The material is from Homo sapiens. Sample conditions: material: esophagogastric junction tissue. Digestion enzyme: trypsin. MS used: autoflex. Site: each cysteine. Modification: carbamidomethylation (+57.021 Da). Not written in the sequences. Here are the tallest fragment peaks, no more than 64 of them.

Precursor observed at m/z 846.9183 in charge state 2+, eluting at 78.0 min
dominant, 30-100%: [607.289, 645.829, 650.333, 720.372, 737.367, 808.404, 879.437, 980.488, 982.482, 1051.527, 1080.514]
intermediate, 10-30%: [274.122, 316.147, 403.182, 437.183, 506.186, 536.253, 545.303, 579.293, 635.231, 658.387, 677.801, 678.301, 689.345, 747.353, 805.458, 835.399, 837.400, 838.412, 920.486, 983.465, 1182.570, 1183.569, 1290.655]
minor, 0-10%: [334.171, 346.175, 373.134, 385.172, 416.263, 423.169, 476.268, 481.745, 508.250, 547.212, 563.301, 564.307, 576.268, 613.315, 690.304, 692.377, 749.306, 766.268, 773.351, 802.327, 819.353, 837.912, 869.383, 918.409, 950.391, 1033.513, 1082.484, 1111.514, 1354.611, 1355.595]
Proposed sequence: TVDSPICDFLELQR - 0.99
PTMs: only the fixed ones | Formula: C73H117N19O25S | Calculated monoisotopic mass: 1691.8189 Da | Error: +1.9 ppm | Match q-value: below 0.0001 | Taxon: Homo sapiens | Precursor neutral mass: 1691.822 Da | Peptide ends: one end was not made by the enzyme | Stretches of unproven order: T1-D3, P5-I6, L12-R14
Fragment ions:
416.263 y3
545.303 y4
658.387 y5
805.458 y6
920.486 y7
1080.514 y8
1290.655 y10
645.829 y10^2
689.345 y11^2
316.147 b3
403.182 b4
613.315 b6
773.351 b7
385.172 b4-18
837.912 p-18^2
838.412 p-17^2